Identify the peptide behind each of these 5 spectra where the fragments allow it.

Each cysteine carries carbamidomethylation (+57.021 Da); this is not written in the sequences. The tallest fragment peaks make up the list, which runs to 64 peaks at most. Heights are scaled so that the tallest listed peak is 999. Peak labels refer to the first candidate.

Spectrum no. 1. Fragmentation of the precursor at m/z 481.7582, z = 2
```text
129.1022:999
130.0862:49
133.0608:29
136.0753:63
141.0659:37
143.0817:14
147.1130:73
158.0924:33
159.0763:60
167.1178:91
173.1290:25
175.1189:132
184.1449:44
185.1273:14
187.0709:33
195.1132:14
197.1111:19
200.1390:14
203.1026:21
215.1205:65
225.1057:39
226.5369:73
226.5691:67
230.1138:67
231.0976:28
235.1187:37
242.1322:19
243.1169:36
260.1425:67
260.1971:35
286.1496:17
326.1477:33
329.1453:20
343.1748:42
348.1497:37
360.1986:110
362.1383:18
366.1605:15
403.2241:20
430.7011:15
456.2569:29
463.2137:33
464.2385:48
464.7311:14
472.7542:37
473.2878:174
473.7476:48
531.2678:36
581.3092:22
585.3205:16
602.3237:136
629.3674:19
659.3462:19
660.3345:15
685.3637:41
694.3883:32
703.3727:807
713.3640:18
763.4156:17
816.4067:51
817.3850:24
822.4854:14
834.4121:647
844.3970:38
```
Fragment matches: 175.1189 -> y1+ | 360.1986 -> y3+ | 473.2878 -> y4+ | 602.3237 -> y5+ | 703.3727 -> y6+ | 834.4121 -> y7+ | 260.1425 -> b2+ | 660.3345 -> b6+ | 158.0924 -> y1-NH3+ | 286.1496 -> y2-NH3+ | 456.2569 -> y4-NH3+ | 685.3637 -> y6-H2O+ | 816.4067 -> y7-H2O+ | 817.3850 -> y7-NH3+ | 242.1322 -> b2-H2O+ | 243.1169 -> b2-NH3+ | 472.7542 -> precursor-H2O++ | 203.1026 -> int. TE-CO | 231.0976 -> int. TE | 362.1383 -> int. MTE
Best match: KMTEIGQR
P(correct): 99%

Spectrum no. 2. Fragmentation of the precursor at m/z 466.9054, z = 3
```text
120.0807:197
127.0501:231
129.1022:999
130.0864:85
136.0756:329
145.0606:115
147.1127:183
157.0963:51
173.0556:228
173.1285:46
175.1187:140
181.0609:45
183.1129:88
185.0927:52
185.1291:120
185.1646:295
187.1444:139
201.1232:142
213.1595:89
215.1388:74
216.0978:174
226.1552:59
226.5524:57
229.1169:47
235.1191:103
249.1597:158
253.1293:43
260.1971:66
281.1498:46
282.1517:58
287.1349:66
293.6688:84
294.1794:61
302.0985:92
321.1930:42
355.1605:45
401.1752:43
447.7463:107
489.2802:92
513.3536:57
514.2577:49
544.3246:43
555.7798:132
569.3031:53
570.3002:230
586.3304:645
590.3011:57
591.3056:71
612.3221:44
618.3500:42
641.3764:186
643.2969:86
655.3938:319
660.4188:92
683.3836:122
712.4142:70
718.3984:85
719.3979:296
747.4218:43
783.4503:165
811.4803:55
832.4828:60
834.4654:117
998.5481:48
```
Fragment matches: 147.1127 -> y1+ | 294.1794 -> y2+ | 544.3246 -> y4+ | 641.3764 -> y5+ | 321.1930 -> y5++ | 712.4142 -> y6+ | 783.4503 -> y7+ | 998.5481 -> y9+ | 173.0556 -> b2+ | 302.0985 -> b3+ | 129.1022 -> y1-H2O+ | 130.0864 -> y1-NH3+ | 447.7463 -> y8-NH3++ | 145.0606 -> a2+ | 120.0807 -> imm. F
Best match: GDEVSQAAPHLFK
P(correct): 50%
Alternatives: GDEVSQAAPHIFK (confidence 50%)
Mass alone cannot separate the I and L versions.

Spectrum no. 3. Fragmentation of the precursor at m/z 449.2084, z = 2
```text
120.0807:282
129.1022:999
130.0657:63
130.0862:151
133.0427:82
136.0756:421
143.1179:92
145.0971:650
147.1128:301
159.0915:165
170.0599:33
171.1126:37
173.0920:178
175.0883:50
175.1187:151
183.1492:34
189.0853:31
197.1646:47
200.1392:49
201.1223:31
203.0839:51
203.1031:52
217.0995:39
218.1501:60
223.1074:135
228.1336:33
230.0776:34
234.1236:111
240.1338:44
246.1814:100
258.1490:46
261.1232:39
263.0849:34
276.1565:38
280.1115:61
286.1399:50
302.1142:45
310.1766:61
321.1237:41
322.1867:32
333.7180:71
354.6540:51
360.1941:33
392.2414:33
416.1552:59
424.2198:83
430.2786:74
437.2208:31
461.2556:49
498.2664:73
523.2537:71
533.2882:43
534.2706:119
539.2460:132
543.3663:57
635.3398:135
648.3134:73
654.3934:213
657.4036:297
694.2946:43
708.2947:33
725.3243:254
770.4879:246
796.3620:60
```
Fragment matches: 147.1128 -> y1+ | 310.1766 -> y2+ | 424.2198 -> y3+ | 539.2460 -> y4+ | 725.3243 -> y5+ | 796.3620 -> y6+ | 173.0920 -> b2+ | 129.1022 -> y1-H2O+ | 130.0862 -> y1-NH3+ | 261.1232 -> y4-H2O++ | 708.2947 -> y5-NH3+ | 354.6540 -> y5-NH3++ | 145.0971 -> a2+ | 416.1552 -> int. WDN | 136.0756 -> imm. Y | 159.0915 -> imm. W
Best match: TAWDNYK
P(correct): 99%

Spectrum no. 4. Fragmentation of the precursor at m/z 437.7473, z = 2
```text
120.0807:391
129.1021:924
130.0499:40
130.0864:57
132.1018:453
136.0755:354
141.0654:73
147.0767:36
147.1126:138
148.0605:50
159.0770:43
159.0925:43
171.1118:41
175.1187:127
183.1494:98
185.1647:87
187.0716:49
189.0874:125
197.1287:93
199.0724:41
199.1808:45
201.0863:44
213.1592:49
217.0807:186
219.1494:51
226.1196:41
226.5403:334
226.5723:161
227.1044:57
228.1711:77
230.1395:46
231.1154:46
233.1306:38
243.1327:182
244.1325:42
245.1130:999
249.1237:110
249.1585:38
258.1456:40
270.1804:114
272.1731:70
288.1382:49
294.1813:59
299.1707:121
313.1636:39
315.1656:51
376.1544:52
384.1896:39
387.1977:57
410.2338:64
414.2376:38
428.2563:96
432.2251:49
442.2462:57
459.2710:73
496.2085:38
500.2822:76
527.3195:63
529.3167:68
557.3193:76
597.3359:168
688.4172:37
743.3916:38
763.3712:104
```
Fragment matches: 132.1018 -> y1+ | 688.4172 -> y6+ | 187.0716 -> b2+ | 315.1656 -> b3+ | 428.2563 -> b4+ | 527.3195 -> b5+ | 743.3916 -> b7+ | 243.1327 -> y2-H2O+ | 410.2338 -> b4-H2O+ | 159.0770 -> a2+
Best match: ADKLVSEL
P(correct): 45%
Alternatives: ADKIVSEL (confidence 45%)
Mass alone cannot separate the I and L versions.

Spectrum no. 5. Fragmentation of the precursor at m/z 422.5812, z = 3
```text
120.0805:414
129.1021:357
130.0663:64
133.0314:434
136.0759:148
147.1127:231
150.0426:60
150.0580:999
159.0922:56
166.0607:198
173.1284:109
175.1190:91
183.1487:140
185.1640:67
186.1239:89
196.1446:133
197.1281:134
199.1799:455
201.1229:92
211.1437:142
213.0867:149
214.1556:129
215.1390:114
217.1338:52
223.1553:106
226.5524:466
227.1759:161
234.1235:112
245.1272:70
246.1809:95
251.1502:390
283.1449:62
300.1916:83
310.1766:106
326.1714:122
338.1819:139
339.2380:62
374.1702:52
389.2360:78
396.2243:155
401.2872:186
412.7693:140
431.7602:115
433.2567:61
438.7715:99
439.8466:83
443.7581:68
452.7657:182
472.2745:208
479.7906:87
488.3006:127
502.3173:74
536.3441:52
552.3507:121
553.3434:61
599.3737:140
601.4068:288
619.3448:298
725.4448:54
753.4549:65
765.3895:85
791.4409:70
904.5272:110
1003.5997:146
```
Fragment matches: 150.0580 -> y1+ | 251.1502 -> b2+ | 338.1819 -> b3+ | 791.4409 -> b7+ | 396.2243 -> b7++ | 904.5272 -> b8+ | 452.7657 -> b8++ | 1003.5997 -> b9+ | 433.2567 -> b4-H2O+ | 217.1338 -> b4-H2O++ | 443.7581 -> b8-H2O++ | 223.1553 -> a2+ | 326.1714 -> int. PDL | 339.2380 -> int. LKP
Best match: IHSLKPDLVIM
P(correct): 99%

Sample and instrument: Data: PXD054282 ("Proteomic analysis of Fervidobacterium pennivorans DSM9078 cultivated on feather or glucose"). Biological source: Fervidobacterium pennivorans DSM 9078. Cleavage enzyme: trypsin. Data were collected on Orbitrap Exploris 480.